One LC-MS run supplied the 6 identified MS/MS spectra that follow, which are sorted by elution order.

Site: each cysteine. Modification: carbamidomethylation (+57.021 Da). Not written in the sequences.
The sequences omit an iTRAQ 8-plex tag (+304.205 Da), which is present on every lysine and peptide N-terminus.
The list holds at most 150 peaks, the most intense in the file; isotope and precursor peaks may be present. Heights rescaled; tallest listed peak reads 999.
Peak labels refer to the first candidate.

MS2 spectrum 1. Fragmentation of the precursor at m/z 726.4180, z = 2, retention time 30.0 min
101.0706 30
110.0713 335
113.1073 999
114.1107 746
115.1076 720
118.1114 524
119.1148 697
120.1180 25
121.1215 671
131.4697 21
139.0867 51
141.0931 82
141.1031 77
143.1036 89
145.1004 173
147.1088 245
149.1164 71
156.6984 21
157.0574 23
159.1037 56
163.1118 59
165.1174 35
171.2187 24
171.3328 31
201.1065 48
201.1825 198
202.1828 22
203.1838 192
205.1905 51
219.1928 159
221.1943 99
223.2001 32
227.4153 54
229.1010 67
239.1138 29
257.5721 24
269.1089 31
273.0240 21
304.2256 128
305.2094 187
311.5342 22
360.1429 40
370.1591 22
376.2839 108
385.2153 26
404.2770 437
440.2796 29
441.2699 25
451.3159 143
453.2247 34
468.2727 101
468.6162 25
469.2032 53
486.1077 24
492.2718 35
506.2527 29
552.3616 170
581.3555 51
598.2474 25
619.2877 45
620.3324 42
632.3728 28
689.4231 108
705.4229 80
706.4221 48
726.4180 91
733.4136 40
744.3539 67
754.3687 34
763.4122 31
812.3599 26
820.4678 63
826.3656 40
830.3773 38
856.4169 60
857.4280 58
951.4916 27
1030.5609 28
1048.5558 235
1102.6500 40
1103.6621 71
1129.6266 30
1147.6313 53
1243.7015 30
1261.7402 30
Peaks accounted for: 451.3159: y1+ +K, 552.3616: y2+ +T, 689.4231: y3+ +H, 820.4678: y4+ +M, 951.4916: y5+ +M, 1048.5558: y6+ +P, 404.2770: b1+ +V, 632.3728: b3+ +PM, 763.4122: b4+ +M, 376.2839: a1+, 726.4180: parent++, 360.1429: int(PMM), 598.2474: int(PMMHT), 110.0713: imm. H, 305.2094: whole tag, 113.1073: tag reporter, 114.1107: tag reporter, 115.1076: tag reporter, 118.1114: tag reporter, 119.1148: tag reporter, 120.1180: tag reporter, 121.1215: tag reporter
Likeliest peptide: VPMMHTK [99%]
Formula: C50[13C]14H110N16[15N]2O15S2
Calculated monoisotopic mass: 1450.8250 Da
Matched intensity: 64%
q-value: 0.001
Measured neutral mass: 1450.821 Da

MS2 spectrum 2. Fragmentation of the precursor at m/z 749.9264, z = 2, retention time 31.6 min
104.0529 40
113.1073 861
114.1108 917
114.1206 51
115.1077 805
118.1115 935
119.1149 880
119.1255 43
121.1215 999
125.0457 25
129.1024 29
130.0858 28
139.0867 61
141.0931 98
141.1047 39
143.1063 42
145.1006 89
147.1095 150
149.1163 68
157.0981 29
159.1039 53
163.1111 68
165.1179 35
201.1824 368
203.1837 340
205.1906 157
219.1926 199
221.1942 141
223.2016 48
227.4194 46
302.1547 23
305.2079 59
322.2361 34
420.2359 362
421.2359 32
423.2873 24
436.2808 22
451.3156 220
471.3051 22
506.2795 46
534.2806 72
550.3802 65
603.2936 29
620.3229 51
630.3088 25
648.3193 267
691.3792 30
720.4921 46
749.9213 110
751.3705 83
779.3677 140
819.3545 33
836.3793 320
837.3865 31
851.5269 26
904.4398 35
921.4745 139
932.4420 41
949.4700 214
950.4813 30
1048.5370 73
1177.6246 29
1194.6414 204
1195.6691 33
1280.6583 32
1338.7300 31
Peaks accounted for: 451.3156: y1+ +K, 550.3802: y2+ +V, 720.4921: y4+ +GL, 851.5269: y5+ +M, 420.2359: b1+ +D, 534.2806: b2+ +N, 648.3193: b3+ +N, 779.3677: b4+ +M, 836.3793: b5+ +G, 949.4700: b6+ +L, 1048.5370: b7+ +V, 630.3088: b3-H2O+, 819.3545: b5-NH3+, 932.4420: b6-NH3+, 506.2795: a2+, 620.3229: a3+, 751.3705: a4+, 921.4745: a6+, 749.9213: parent++, 104.0529: imm. M, 113.1073: tag reporter, 114.1108: tag reporter, 114.1206: tag reporter, 115.1077: tag reporter, 118.1115: tag reporter, 119.1149: tag reporter, 121.1215: tag reporter, 421.2359: b1+ M+1, 837.3865: b5+ M+1, 950.4813: b6+ M+1
Likeliest peptide: DNNMGLVK [99%]
Formula: C50[13C]14H111N17[15N]2O19S
Calculated monoisotopic mass: 1497.8435 Da
Matched intensity: 74%
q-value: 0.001
Measured neutral mass: 1497.838 Da

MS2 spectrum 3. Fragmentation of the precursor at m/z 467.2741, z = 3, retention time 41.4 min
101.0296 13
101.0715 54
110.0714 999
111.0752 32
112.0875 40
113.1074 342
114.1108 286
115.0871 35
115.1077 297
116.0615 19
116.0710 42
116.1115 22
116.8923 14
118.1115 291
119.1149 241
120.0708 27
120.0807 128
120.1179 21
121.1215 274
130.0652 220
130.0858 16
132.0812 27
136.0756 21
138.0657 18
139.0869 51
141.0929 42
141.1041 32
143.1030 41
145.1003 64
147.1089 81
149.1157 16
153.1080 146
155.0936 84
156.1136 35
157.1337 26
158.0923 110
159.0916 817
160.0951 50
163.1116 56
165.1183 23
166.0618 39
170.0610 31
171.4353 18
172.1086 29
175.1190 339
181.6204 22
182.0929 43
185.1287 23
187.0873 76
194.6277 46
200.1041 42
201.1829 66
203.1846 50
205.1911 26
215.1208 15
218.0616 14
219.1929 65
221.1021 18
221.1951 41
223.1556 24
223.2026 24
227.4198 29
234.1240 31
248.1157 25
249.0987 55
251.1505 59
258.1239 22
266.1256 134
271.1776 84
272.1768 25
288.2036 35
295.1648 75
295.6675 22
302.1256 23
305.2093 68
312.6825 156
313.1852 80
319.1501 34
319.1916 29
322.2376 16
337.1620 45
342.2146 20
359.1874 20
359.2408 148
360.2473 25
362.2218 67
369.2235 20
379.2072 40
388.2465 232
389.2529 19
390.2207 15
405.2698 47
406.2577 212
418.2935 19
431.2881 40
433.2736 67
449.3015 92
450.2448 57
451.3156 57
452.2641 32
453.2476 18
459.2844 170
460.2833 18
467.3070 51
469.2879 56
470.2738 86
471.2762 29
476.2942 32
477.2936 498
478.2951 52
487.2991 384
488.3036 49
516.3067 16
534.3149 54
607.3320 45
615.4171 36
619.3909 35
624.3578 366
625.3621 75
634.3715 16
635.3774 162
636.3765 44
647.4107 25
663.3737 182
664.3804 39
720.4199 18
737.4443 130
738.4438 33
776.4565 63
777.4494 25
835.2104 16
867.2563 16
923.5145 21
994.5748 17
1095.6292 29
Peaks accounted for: 175.1190: y1+ +R, 288.2036: y2+ +L, 359.2408: y3+ +A, 487.2991: y4+ +Q, 624.3578: y5+ +H, 312.6825: y5++, 737.4443: y6+ +L, 369.2235: y6++, 923.5145: y7+ +W, 994.5748: y8+ +A, 406.2577: b1+ +T, 477.2936: b2+ +A, 663.3737: b3+ +W, 776.4565: b4+ +L, 158.0923: y1-NH3+, 271.1776: y2-NH3+, 342.2146: y3-NH3+, 469.2879: y4-H2O+, 470.2738: y4-NH3+, 607.3320: y5-NH3+, 720.4199: y6-NH3+, 459.2844: b2-H2O+, 449.3015: a2+, 635.3774: a3+, 157.1337: int(AL-CO), 172.1086: int(QA-CO), 185.1287: int(AL), 200.1041: int(QA), 223.1556: int(LH-CO), 251.1505: int(LH), 258.1239: int(AW), 266.1256: int(HQ), 313.1852: int(QAL), 337.1620: int(HQA), 379.2072: int(LHQ), 450.2448: int(LHQA), 101.0715: imm. Q, 110.0714: imm. H, 112.0875: imm. R-NH3, 159.0916: imm. W, 113.1074: tag reporter, 114.1108: tag reporter, 115.1077: tag reporter, 116.1115: tag reporter, 118.1115: tag reporter, 119.1149: tag reporter, 120.1179: tag reporter, 121.1215: tag reporter, 111.0752: imm. H M+1, 160.0951: imm. W M+1, 360.2473: y3+ M+1, 460.2833: b2-H2O+ M+1, 471.2762: y4-NH3+ M+1, 478.2951: b2+ M+1, 488.3036: y4+ M+1, 625.3621: y5+ M+1, 636.3765: a3+ M+1, 664.3804: b3+ M+1, 738.4438: y6+ M+1
Likeliest peptide: TAWLHQALR [99%]
Formula: C57[13C]7H102N19[15N]O15
Calculated monoisotopic mass: 1398.8039 Da
Matched intensity: 71%
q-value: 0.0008
Organism: Capra hircus
Measured neutral mass: 1398.800 Da

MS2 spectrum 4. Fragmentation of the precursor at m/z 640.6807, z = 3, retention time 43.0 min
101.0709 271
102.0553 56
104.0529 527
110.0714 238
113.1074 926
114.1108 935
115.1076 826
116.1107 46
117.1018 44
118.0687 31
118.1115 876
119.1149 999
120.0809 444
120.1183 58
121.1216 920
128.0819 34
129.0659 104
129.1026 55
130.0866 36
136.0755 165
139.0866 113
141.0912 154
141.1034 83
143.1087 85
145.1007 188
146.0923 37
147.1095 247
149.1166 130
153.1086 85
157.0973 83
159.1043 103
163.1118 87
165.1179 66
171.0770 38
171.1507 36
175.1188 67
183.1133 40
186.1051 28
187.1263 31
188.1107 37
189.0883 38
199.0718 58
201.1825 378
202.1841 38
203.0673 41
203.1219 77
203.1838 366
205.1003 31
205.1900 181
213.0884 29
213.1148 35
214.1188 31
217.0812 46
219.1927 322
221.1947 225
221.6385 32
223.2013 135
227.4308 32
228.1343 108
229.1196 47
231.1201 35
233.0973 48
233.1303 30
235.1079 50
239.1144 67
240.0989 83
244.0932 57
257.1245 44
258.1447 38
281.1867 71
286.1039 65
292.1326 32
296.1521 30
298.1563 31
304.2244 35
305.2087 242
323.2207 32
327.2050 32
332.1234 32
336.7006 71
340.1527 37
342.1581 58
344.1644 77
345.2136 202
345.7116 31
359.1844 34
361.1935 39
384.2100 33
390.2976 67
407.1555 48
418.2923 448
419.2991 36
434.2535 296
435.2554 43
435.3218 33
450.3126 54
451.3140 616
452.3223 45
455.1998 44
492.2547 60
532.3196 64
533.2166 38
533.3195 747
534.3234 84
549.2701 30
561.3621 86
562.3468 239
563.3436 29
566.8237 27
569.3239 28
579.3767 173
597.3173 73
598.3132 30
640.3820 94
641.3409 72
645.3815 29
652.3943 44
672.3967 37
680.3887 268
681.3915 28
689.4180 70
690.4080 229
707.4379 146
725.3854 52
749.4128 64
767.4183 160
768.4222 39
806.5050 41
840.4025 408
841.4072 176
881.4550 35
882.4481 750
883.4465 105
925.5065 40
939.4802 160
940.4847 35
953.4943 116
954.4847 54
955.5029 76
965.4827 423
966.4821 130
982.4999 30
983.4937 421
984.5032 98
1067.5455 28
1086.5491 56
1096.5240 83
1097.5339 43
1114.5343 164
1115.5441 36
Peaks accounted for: 451.3140: y1+ +K, 579.3767: y2+ +Q, 707.4379: y3+ +Q, 806.5050: y4+ +V, 418.2923: b1+ +L, 533.3195: b2+ +D, 680.3887: b3+ +F, 767.4183: b4+ +S, 882.4481: b5+ +D, 983.4937: b6+ +T, 1114.5343: b7+ +M, 561.3621: y2-H2O+, 562.3468: y2-NH3+, 689.4180: y3-H2O+, 690.4080: y3-NH3+, 749.4128: b4-H2O+, 965.4827: b6-H2O+, 1096.5240: b7-H2O+, 390.2976: a1+, 652.3943: a3+, 955.5029: a6+, 199.0718: int(DT-H2O), 203.0673: int(SD), 217.0812: int(DT), 228.1343: int(VQ), 235.1079: int(FS), 257.1245: int(QQ), 101.0709: imm. Q, 104.0529: imm. M, 305.2087: whole tag, 113.1074: tag reporter, 114.1108: tag reporter, 115.1076: tag reporter, 116.1107: tag reporter, 117.1018: tag reporter, 118.1115: tag reporter, 119.1149: tag reporter, 120.1183: tag reporter, 121.1216: tag reporter, 419.2991: b1+ M+1, 534.3234: b2+ M+1, 681.3915: b3+ M+1, 768.4222: b4+ M+1, 883.4465: b5+ M+1, 966.4821: b6-H2O+ M+1, 984.5032: b6+ M+1, 1097.5339: b7-H2O+ M+1, 1115.5441: b7+ M+1
Likeliest peptide: LDFSDTMVQQK [99%]
Formula: C70[13C]14H138N20[15N]2O26S
Calculated monoisotopic mass: 1919.0284 Da
Matched intensity: 60%
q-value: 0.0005
Measured neutral mass: 1919.020 Da

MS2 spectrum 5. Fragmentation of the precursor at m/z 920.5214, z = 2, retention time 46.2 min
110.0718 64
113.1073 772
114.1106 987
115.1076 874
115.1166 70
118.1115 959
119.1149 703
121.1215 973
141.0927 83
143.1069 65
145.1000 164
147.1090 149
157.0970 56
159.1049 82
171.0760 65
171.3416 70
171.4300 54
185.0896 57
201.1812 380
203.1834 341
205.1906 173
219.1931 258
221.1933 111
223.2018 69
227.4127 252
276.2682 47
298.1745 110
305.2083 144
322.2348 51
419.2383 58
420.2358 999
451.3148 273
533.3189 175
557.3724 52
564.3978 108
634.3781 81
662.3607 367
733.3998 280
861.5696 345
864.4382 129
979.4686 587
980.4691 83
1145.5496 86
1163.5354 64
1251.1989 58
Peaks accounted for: 451.3148: y1+ +K, 564.3978: y2+ +L, 861.5696: y5+ +PSI, 420.2358: b1+ +D, 533.3189: b2+ +I, 662.3607: b3+ +E, 733.3998: b4+ +A, 864.4382: b5+ +M, 979.4686: b6+ +D, 157.0970: int(PS-CO), 185.0896: int(PS), 298.1745: int(PSI), 305.2083: whole tag, 113.1073: tag reporter, 114.1106: tag reporter, 115.1076: tag reporter, 115.1166: tag reporter, 118.1115: tag reporter, 119.1149: tag reporter, 121.1215: tag reporter, 980.4691: b6+ M+1
Likeliest peptide: DIEAMDPSILK [99%]
Formula: C67[13C]14H138N18[15N]2O25S
Calculated monoisotopic mass: 1839.0273 Da
Matched intensity: 76%
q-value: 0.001
Measured neutral mass: 1839.028 Da

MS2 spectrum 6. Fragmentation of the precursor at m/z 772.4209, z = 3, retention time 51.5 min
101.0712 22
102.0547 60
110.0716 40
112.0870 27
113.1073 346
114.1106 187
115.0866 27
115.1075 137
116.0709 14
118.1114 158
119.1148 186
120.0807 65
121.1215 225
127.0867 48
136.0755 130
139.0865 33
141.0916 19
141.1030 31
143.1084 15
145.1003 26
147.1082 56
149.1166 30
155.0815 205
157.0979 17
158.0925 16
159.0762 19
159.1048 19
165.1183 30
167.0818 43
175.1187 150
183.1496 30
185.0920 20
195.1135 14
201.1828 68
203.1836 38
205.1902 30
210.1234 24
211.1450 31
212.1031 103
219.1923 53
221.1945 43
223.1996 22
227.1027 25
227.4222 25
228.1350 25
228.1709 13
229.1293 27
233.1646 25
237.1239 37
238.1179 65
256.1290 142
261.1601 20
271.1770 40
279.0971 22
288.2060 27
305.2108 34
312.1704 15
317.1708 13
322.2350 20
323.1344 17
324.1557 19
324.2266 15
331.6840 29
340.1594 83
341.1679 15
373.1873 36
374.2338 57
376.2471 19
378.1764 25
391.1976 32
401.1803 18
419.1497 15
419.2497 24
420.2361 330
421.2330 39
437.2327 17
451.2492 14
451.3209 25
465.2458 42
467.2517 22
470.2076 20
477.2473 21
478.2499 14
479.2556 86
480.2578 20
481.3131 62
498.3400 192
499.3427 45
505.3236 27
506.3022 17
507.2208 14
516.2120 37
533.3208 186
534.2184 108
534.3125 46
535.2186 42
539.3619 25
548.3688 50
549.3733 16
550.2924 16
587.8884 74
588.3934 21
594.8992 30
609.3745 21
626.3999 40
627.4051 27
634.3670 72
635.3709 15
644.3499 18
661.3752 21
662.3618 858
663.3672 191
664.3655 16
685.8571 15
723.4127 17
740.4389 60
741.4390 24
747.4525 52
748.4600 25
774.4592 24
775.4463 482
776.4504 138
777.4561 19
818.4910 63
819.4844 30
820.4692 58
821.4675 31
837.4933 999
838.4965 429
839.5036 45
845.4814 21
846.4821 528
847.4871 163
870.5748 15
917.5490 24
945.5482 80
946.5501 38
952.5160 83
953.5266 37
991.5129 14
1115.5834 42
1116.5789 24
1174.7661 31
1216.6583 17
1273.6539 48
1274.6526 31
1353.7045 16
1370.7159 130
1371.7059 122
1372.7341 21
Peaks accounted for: 175.1187: y1+ +R, 288.2060: y2+ +I, 498.3400: y4+ +PI, 626.3999: y5+ +Q, 740.4389: y6+ +N, 837.4933: y7+ +P, 419.2497: y7++, 952.5160: y8+ +D, 1115.5834: y9+ +Y, 1273.6539: y11+ +GT, 1370.7159: y12+ +P, 685.8571: y12++, 420.2361: b1+ +D, 533.3208: b2+ +L, 662.3618: b3+ +E, 775.4463: b4+ +L, 846.4821: b5+ +A, 945.5482: b6+ +V, 158.0925: y1-NH3+, 271.1770: y2-NH3+, 481.3131: y4-NH3+, 609.3745: y5-NH3+, 723.4127: y6-NH3+, 820.4692: y7-NH3+, 644.3499: b3-H2O+, 505.3236: a2+, 634.3670: a3+, 747.4525: a4+, 818.4910: a5+, 127.0867: int(PG-CO), 155.0815: int(PG), 159.0762: int(GT), 183.1496: int(PI-CO), 211.1450: int(PI), 212.1031: int(PN), 238.1179: int(PGT-H2O), 256.1290: int(PGT), 279.0971: int(YD), 324.2266: int(PII), 340.1594: int(PNQ), 534.2184: int(PGTYD), 101.0712: imm. Q, 102.0547: imm. E, 112.0870: imm. R-NH3, 136.0755: imm. Y, 305.2108: whole tag, 113.1073: tag reporter, 114.1106: tag reporter, 115.1075: tag reporter, 118.1114: tag reporter, 119.1148: tag reporter, 121.1215: tag reporter, 499.3427: y4+ M+1, 535.2186: int(PGTYD) M+1, 627.4051: y5+ M+1, 635.3709: a3+ M+1, 663.3672: b3+ M+1, 664.3655: b3+ M+2, 741.4390: y6+ M+1, 748.4600: a4+ M+1, 776.4504: b4+ M+1, 777.4561: b4+ M+2, 821.4675: y7-NH3+ M+1, 838.4965: y7+ M+1, 839.5036: y7+ M+2, 847.4871: b5+ M+1, 946.5501: b6+ M+1, 953.5266: y8+ M+1, 1116.5789: y9+ M+1, 1274.6526: y11+ M+1
Likeliest peptide: DLELAVPGTYDPNQPIIR [99%]
Formula: C97[13C]7H167N26[15N]O32
Calculated monoisotopic mass: 2314.2476 Da
Matched intensity: 78%
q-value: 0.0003
Measured neutral mass: 2314.241 Da

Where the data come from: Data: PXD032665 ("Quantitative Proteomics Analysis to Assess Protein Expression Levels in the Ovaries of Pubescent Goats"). The sample originates from Capra hircus. Experimental condition: strain: Anhui white goat; material: ovary; itraq mix: prepubertal and pubertal ovaries. The sample was digested using trypsin. MS/MS acquired on Q Exactive HF.